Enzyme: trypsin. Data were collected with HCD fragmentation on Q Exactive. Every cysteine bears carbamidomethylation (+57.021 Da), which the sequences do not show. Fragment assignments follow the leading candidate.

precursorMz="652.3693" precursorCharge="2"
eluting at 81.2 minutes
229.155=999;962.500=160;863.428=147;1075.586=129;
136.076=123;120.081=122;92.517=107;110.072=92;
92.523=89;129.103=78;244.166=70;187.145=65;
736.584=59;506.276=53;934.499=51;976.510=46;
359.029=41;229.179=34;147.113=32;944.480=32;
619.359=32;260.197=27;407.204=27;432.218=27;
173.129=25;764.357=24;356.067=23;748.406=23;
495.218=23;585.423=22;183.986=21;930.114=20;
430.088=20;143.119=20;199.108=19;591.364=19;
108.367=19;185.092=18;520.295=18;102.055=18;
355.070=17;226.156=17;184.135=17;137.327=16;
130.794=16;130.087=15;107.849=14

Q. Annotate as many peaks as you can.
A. 229.155: y2 +PL, 506.276: b5, 619.359: b6 +L, 748.406: b7 +E, 863.428: b8 +D, 432.218: b8^2+, 962.500: b9 +V, 1075.586: b10 +L, 944.480: b9-18, 591.364: a6, 934.499: a9, 199.108: int(PT), 407.204: int(PTAH), 102.055: imm. E, 110.072: imm. H

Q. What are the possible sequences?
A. VPTAHLEDVLPL, probability 99%

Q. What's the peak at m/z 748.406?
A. Identity of m/z 748.406: b7 - the first 7 residues (VPTAHLE), charge 1+.

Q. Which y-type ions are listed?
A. y2.

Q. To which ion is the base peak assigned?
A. That's y2 at m/z 229.155, in other words the last 2 residues (PL), charge 1+.